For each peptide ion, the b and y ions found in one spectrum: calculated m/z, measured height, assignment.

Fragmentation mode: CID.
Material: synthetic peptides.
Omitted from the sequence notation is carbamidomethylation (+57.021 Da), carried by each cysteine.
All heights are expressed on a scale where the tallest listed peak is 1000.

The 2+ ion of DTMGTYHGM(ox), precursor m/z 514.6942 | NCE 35
[166.053, 39] y1
[217.082, 228] b2
[223.075, 51] y2
[262.102, 1] y4++
[341.137, 9] y6++
[348.122, 54] b3
[360.134, 77] y3
[403.661, 5] b7++
[405.144, 92] b4
[406.657, 789] y7++
[457.181, 84] y8++
[506.192, 790] b5
[523.197, 223] y4
[624.245, 168] y5
[669.255, 26] b6
[681.266, 1000] y6
[806.314, 41] b7
[812.307, 527] y7
[863.335, 39] b8
[913.354, 1] y8

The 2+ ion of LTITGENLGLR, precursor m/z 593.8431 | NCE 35
[175.119, 24] y1
[215.139, 146] b2
[288.203, 56] y2
[328.223, 20] b3
[345.224, 204] y3
[351.201, 1] y6++
[379.711, 4] y7++
[429.271, 209] b4
[430.235, 69] y8++
[458.309, 87] y4
[486.292, 18] b5
[486.777, 750] y9++
[537.301, 96] y10++
[572.352, 165] y5
[615.335, 27] b6
[701.394, 185] y6
[729.378, 28] b7
[758.416, 940] y7
[842.462, 91] b8
[859.463, 1000] y8
[899.483, 31] b9
[972.547, 451] y9
[1012.567, 47] b10
[1073.595, 31] y10

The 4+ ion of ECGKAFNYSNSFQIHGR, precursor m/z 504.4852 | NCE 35
[175.119, 9] y1
[185.103, 15] y3++
[204.119, 3] y5+++
[232.140, 18] y2
[238.102, 11] b4++
[241.645, 6] y4++
[253.142, 7] y6+++
[282.152, 2] y7+++
[290.081, 22] b2
[305.675, 20] y5++
[320.167, 94] y8+++
[347.102, 8] b3
[347.155, 8] b6++
[349.177, 42] y9+++
[369.199, 38] y3
[379.209, 82] y6++
[403.532, 201] y10+++
[422.725, 158] y7++
[441.546, 114] y11+++
[475.197, 54] b4
[479.746, 504] y8++
[482.283, 170] y4
[485.708, 409] b8++
[490.569, 44] y12+++
[514.248, 120] y13+++
[523.262, 1000] y9++
[529.224, 47] b9++
[546.234, 8] b5
[556.946, 114] y14+++
[575.953, 621] y15+++
[586.245, 22] b10++
[604.794, 460] y10++
[610.342, 70] y5
[614.274, 18] b16+++
[629.297, 46] y16+++
[629.761, 50] b11++
[661.815, 229] y11++
[693.302, 8] b6
[703.296, 3] b12++
[735.350, 92] y12++
[757.410, 11] y6
[767.325, 21] b13++
[770.868, 16] y13++
[807.345, 10] b7
[823.867, 6] b14++
[834.916, 3] y14++
[844.442, 10] y7
[863.426, 6] y15++
[892.396, 3] b15++
[1171.484, 1] b10
[1258.516, 1] b11